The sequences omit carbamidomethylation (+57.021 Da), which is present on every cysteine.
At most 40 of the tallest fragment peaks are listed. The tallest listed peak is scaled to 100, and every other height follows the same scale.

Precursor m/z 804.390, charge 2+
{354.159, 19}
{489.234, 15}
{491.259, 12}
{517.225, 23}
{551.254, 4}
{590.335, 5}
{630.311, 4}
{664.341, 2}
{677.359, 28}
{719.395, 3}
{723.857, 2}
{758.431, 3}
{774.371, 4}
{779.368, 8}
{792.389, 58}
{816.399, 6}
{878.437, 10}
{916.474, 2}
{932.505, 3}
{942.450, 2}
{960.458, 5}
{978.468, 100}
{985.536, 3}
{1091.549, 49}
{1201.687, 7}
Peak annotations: 978.468 y9 | 792.389 y8 | 1091.549 y10 | 677.359 y7 | 517.225 b4 | 354.159 b3 | 489.234 a4 | 491.259 y5 | 816.399 b6 | 960.458 y9-H2O | 590.335 y6 | 774.371 y8-H2O | 630.311 b5
Sequences that fit:
1. [Gln->pyro-Glu]-QELYLWDSVASSAR	99%
Modified residues: cyclisation to pyroglutamate on the N-terminus; Matched intensity: 87%; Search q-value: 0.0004; Order not shown by the fragments: Q1-L3, A10-R14

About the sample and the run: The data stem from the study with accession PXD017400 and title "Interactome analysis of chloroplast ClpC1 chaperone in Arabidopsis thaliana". Material from Arabidopsis thaliana was analysed. Experimental condition: material: rosette leaf, StrepTactin affinity eluate. The enzyme used for digestion was trypsin. Tandem mass spectra were obtained on Q Exactive.